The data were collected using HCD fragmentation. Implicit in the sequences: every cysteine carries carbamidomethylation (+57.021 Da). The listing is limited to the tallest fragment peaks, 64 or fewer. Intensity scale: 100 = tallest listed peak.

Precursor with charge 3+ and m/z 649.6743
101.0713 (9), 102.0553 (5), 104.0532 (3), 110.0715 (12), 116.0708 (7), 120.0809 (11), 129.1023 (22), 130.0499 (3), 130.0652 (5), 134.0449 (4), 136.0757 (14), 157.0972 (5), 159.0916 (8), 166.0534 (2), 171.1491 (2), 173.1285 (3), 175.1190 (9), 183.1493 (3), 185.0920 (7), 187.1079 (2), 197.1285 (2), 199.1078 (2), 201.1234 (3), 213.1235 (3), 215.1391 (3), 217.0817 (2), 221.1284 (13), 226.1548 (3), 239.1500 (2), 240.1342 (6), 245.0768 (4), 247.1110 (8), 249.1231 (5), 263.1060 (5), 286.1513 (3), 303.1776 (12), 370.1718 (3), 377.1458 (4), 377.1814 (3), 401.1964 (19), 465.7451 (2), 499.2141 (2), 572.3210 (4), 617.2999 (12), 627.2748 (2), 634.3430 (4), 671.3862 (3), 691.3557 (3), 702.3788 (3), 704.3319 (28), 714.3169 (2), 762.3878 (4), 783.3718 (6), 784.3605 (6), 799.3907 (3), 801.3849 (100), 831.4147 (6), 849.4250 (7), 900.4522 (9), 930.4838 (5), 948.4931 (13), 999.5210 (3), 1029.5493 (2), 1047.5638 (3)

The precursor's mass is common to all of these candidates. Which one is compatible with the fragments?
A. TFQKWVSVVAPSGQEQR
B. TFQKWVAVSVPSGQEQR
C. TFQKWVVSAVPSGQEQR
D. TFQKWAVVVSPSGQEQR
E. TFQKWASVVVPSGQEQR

Option E.

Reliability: 99%
What each peak is:
y1 175.1190
y2 303.1776
y5 617.2999
y6 704.3319
y7 801.3849
y7(2+) 401.1964
y8 900.4522
y9 999.5210
b2 249.1231
b3 377.1814
b5 691.3557
b6 762.3878
b7 849.4250
b8 948.4931
b9 1047.5638
y2-17 286.1513
y7-18 783.3718
y7-17 784.3605
b7-18 831.4147
b8-18 930.4838
b8-18(2+) 465.7451
b9-18 1029.5493
a2 221.1284
int. PS-28 157.0972
int. PS 185.0920
int. SV 187.1079
int. VP 197.1285
int. PSGQ 370.1718
int. PSGQE 499.2141
int. PSGQEQ 627.2748
imm Q 101.0713
imm E 102.0553
imm F 120.0809
imm W 159.0916